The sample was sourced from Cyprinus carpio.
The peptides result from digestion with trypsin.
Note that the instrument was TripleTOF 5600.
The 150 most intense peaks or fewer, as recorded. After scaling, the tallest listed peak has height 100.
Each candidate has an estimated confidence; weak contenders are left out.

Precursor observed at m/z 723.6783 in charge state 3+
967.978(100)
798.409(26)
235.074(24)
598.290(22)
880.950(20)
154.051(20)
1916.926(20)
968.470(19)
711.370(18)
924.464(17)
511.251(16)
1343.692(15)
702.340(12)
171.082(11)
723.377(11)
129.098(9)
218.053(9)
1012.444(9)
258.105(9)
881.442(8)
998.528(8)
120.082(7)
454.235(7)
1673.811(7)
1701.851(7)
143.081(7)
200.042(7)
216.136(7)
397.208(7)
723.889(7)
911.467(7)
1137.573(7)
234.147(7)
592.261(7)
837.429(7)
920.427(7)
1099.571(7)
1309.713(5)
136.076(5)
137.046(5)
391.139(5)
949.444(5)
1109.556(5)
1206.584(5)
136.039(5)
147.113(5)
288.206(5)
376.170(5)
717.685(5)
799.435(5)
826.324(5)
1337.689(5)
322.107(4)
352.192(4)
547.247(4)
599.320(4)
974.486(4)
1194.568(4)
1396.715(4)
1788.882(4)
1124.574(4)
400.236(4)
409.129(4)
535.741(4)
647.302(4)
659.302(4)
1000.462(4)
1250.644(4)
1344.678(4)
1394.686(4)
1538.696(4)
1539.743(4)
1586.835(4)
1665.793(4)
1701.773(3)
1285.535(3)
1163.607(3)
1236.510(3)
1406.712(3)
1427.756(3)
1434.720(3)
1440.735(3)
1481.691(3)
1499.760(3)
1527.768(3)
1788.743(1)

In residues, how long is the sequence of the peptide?
It contains 21 residues.

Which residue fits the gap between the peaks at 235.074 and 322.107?
The gap comes to 87.033. The residue that fits is serine (S), residue mass 87.032.

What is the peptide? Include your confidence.
#1 SM[Oxidation]SSSSSRPFTSLSLSGGYSK, very strong

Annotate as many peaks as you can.
967.978	y(19) 2+
798.409	y(8)
235.074	b(2)
598.290	y(6)
880.950	y(17) 2+
1916.926	y(19)-H2O
711.370	y(7)
924.464	y(18) 2+
511.251	y(5)
1343.692	y(13)
702.340	precursor-CH4SO 3+
998.528	y(10)
120.082	immonium F
454.235	y(4)
216.136	y(2)-H2O
397.208	y(3)
911.467	y(9)
234.147	y(2)
837.429	y(16) 2+
1099.571	y(11)
136.076	immonium Y
147.113	y(1)
717.685	precursor-H2O 3+
826.324	b(8)
322.107	b(3)
535.741	b(10) 2+
1586.835	y(15)
1499.760	y(14)

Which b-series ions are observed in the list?
b2, b3, b8 and b10.

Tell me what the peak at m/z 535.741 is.
mz=535.741; ion=b(10) 2+; description=the first 10 residues (SMSSSSSRPF), charge 2+